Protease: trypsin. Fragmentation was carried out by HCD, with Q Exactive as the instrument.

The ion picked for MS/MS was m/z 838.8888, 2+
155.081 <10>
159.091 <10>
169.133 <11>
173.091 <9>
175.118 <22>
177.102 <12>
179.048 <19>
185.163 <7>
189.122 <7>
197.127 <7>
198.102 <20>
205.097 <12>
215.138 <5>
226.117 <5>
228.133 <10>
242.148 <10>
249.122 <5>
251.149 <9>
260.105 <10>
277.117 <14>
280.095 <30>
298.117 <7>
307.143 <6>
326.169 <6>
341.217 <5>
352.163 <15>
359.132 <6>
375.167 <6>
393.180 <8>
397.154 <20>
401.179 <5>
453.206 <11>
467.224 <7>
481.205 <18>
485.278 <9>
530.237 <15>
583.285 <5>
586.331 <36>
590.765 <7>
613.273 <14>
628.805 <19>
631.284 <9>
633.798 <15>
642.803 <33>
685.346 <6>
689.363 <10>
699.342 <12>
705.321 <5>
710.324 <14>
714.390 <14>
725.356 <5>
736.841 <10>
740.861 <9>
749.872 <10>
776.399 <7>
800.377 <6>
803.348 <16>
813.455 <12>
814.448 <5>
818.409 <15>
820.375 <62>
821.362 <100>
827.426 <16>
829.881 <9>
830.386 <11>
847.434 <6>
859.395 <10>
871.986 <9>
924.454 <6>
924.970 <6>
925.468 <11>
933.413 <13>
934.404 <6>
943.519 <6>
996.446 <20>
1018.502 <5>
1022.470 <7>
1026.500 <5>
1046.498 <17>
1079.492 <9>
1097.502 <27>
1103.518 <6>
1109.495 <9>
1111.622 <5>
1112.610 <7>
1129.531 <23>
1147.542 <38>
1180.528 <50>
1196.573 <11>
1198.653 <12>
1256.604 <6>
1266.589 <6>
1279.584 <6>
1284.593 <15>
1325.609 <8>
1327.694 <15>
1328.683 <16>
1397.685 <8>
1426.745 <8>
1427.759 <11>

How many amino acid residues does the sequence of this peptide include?
Number of residues: 14.

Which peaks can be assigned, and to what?
177.102 (a2); 179.048 (y1); 205.097 (b2); 280.095 (y2); 352.163 (b3); 375.167 (y3-H2O); 393.180 (y3); 453.206 (internal VTHD); 467.224 (internal EVTH); 481.205 (b4); 530.237 (y4); 613.273 (y5-H2O); 631.284 (y5); 633.798 (b11-H2O++); 642.803 (b11++); 699.342 (b12++); 736.841 (y12++); 740.861 (b13-H2O++); 749.872 (b13++); 800.377 (b7-H2O); 829.881 (p-H2O++); 830.386 (p-NH3++); 859.395 (y7); 933.413 (b8); 996.446 (y8); 1018.502 (a9); 1046.498 (b9); 1079.492 (y9-H2O); 1097.502 (y9); 1129.531 (b10-H2O); 1147.542 (b10); 1196.573 (y10); 1256.604 (a11); 1266.589 (b11-H2O); 1284.593 (b11); 1325.609 (y11); 1397.685 (b12)

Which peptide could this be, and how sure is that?
GFFEVTHDITHLTC(+57.02) 0.99

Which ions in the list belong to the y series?
y1, y2, y3, y4, y5, y7, y8, y9, y10, y11 and y12.

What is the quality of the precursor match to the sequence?
m/z (calc) = 838.8905; error = -2.0 ppm.

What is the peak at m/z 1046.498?
m/z 1046.498 is identified as b9, representing the first 9 residues (GFFEVTHDI), charge 1+.